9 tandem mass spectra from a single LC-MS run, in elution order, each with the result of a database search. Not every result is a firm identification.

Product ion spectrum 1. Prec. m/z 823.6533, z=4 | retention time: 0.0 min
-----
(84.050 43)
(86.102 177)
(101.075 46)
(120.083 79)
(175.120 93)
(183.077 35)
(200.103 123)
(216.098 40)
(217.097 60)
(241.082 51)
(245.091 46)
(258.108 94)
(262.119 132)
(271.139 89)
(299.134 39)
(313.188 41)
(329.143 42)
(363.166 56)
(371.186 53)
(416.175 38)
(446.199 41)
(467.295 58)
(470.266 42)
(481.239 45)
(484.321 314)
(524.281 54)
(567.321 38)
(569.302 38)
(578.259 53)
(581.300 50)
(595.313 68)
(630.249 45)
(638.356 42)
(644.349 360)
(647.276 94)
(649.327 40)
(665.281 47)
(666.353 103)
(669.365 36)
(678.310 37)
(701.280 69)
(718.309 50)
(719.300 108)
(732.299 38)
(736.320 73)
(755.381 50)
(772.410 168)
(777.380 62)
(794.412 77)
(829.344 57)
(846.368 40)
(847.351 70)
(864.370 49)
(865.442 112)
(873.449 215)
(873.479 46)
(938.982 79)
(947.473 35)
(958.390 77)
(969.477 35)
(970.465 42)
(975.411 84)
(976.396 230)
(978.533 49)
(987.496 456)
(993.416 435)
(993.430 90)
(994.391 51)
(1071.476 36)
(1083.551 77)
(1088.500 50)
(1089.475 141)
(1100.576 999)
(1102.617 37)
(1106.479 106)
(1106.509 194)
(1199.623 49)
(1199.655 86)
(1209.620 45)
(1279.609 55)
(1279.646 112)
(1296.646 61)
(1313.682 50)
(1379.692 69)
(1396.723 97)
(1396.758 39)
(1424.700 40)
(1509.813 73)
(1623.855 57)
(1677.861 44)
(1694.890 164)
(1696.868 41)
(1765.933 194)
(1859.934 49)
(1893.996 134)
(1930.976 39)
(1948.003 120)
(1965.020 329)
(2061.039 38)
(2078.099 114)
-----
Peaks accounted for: none
Peptide call: unidentified

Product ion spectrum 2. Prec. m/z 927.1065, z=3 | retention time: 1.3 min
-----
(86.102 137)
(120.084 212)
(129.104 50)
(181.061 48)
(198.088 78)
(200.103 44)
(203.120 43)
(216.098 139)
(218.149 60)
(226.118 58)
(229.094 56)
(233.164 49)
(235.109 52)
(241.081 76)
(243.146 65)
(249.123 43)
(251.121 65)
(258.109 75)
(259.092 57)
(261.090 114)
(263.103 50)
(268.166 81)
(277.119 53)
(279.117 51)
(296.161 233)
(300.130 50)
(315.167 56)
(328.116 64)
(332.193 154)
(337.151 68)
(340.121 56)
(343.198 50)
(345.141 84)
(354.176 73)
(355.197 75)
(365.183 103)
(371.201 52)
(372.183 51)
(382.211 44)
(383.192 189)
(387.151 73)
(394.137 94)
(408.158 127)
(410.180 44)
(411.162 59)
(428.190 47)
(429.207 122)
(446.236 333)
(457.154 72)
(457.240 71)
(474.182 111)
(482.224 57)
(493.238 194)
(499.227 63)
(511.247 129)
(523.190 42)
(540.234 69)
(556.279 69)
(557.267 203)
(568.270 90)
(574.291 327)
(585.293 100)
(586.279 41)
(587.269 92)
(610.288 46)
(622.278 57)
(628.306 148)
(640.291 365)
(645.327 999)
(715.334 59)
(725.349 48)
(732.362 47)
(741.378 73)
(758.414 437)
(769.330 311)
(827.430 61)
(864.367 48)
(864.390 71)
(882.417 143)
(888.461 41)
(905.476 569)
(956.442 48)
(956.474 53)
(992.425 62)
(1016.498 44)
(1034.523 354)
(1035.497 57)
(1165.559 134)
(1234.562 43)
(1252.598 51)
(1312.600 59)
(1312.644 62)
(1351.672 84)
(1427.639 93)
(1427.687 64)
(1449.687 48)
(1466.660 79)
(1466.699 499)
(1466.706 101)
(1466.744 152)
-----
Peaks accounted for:
  129.104 y1-H2O
  198.088 int(SQ-H2O)
  200.103 b2
  216.098 int(SQ)
  218.149 y2
  229.094 int(NN)
  235.109 int(DF-CO)
  241.081 int(EE-H2O)
  243.146 int(NK)
  251.121 int(FM-CO)
  258.109 int(QE)
  259.092 int(EE)
  261.090 int(ME)
  263.103 int(DF)
  279.117 int(FM)
  296.161 b3-NH3
  300.130 int(NNA)
  315.167 y3-NH3
  332.193 y3
  343.198 int(KVD)
  345.141 int(SQE)
  371.201 y7-NH3²⁺
  382.211 b4-H2O
  383.192 b4-NH3
  387.151 int(QEE)
  408.158 int(FME)
  428.190 int(AQNN)
  429.207 y4-NH3
  446.236 y4
  457.240 int(NKVD)
  474.182 int(SQEE)
  511.247 b5-NH3
  557.267 y5-NH3
  574.291 y5
  628.306 y6-NH3
  640.291 b6-NH3
  645.327 y6
  741.378 y7-NH3
  758.414 y7
  769.330 b7-NH3
  882.417 b8-NH3
  1252.598 b11-NH3
  1351.672 b12-NH3
  1466.706 b13-NH3
Peptide call: QALSQEEIQNKVDFMEMLAQNNAK
Match probability: 90%
Molecular formula: C117H191N33O41S2 | Share of listed intensity explained: 54% | Backbone bonds with an ion: 7 of 23

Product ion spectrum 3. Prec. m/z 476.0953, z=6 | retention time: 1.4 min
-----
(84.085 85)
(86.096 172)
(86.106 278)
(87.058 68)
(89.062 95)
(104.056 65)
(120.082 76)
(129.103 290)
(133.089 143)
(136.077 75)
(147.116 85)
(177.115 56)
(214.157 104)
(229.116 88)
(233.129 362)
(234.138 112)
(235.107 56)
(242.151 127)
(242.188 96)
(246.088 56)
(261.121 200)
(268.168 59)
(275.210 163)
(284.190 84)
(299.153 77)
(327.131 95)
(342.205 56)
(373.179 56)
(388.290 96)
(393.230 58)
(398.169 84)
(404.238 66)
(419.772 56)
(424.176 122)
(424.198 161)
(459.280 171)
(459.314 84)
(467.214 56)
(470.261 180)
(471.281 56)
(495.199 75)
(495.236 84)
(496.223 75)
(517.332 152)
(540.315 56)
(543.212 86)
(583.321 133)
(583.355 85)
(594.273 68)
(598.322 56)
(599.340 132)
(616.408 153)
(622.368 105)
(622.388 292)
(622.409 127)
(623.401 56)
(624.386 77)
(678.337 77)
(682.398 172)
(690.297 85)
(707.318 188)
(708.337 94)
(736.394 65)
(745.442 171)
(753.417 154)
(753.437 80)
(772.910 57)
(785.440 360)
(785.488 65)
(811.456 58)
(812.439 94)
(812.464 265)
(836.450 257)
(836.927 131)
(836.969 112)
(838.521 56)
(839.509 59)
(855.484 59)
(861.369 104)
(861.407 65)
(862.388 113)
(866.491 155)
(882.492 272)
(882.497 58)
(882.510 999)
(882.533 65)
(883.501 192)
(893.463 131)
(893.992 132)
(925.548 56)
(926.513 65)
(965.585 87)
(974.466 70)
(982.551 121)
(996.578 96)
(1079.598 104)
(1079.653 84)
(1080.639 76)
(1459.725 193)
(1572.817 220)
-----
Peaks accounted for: none
Peptide call: no peptide assigned

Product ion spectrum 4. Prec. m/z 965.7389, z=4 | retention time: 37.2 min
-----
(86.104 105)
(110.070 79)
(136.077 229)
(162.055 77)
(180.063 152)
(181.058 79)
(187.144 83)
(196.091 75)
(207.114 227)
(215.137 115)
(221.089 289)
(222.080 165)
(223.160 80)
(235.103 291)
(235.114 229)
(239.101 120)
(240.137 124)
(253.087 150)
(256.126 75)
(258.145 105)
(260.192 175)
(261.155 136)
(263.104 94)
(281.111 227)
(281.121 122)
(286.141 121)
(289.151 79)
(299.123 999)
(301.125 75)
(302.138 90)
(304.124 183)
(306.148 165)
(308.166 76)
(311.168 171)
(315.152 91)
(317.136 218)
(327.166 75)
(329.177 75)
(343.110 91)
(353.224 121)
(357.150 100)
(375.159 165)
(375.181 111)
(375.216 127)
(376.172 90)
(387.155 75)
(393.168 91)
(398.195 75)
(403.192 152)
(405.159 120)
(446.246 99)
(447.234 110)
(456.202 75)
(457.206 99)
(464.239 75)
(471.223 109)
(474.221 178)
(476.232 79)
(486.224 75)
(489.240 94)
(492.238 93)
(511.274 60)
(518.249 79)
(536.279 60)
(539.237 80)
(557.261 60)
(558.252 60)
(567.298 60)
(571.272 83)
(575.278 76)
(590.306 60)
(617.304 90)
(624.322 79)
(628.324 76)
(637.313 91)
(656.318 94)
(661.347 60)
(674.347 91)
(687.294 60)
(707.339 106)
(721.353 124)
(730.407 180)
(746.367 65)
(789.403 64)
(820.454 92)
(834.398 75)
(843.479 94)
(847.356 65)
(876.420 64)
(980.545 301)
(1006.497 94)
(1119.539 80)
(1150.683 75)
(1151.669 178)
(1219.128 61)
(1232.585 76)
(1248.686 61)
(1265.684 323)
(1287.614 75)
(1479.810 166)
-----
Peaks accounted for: none
Peptide call: unidentified

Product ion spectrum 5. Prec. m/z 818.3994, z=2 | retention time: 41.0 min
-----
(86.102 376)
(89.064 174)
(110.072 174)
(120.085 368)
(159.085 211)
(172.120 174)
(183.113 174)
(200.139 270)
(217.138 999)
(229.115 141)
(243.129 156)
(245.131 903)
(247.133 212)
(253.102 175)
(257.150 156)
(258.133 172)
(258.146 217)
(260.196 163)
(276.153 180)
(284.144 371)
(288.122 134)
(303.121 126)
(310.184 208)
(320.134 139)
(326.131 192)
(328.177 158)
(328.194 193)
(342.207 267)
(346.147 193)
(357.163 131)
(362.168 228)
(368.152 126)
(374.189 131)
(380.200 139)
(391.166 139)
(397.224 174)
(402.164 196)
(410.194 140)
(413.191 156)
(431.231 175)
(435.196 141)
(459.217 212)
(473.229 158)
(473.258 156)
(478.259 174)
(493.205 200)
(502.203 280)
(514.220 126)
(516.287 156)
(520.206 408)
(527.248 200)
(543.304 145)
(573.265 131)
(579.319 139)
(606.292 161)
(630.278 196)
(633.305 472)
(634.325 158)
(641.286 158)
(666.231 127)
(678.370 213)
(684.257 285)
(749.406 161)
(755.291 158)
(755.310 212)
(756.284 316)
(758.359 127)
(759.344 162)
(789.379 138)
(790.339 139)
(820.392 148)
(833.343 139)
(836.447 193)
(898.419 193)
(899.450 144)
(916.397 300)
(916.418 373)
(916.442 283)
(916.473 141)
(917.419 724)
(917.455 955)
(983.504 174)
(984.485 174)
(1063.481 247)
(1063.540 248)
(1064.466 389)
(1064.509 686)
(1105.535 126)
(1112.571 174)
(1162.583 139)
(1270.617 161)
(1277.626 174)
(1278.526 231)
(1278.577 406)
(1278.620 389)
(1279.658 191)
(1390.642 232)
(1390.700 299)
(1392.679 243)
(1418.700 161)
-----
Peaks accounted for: none
Peptide call: no reliable match

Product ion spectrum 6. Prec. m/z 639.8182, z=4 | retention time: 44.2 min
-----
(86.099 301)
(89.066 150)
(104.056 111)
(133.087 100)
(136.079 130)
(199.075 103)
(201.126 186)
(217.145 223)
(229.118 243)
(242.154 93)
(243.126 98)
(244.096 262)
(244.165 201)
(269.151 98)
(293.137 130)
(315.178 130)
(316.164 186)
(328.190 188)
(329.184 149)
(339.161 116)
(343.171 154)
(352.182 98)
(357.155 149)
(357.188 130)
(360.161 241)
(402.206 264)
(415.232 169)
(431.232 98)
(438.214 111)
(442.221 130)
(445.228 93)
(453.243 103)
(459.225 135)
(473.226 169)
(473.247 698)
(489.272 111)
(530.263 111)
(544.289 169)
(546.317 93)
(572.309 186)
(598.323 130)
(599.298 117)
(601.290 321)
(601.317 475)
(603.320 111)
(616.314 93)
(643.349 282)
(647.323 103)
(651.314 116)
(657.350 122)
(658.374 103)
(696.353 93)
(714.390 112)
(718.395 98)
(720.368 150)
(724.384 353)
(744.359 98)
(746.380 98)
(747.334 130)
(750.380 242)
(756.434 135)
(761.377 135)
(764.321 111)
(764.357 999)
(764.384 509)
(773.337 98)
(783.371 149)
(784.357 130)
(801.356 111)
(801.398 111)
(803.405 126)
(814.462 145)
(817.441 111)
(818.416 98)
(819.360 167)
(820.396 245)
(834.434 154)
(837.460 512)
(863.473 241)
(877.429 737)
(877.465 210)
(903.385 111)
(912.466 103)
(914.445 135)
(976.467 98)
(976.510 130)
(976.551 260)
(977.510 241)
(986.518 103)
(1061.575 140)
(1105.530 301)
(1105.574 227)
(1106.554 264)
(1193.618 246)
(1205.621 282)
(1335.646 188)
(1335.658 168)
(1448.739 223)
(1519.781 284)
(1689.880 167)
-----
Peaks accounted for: none
Peptide call: no confident match

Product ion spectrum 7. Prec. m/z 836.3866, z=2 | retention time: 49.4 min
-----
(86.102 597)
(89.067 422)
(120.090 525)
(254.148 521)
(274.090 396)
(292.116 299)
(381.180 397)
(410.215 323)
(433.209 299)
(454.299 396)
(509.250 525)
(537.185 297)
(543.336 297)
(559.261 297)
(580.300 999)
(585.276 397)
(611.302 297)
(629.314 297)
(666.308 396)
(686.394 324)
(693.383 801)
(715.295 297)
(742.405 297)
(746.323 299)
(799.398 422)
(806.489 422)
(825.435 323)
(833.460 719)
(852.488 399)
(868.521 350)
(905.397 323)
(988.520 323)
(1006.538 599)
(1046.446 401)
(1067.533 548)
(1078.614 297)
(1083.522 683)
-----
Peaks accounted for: none
Peptide call: no confident match

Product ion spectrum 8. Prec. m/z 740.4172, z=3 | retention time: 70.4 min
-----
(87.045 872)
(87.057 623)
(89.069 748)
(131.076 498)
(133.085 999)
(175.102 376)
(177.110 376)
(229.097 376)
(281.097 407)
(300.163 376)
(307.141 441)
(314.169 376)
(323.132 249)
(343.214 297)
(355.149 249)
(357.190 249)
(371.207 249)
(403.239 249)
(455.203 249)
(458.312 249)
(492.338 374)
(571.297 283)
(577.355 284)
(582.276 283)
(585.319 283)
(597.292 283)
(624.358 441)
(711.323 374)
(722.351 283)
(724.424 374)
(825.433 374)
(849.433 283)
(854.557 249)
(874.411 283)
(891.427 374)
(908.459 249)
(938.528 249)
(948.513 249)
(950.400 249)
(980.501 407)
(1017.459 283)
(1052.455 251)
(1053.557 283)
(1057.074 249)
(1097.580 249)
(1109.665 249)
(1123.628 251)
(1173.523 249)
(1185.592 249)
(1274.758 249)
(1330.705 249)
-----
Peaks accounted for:
  87.057 immonium N
  229.097 b3
  577.355 y11²⁺
  724.424 b8
  938.528 b10
Peptide call: GNGLVGILVDQNVVPKDGVVVK
Match probability: 45%

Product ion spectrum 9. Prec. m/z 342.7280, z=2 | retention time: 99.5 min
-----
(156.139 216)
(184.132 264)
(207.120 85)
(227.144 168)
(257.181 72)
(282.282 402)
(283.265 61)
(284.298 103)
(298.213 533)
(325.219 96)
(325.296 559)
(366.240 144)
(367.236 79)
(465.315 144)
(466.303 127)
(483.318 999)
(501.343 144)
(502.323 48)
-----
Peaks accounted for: none
Peptide call: unassigned

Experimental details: The sample: organism: Helicobacter pylori. Digestion protease: trypsin.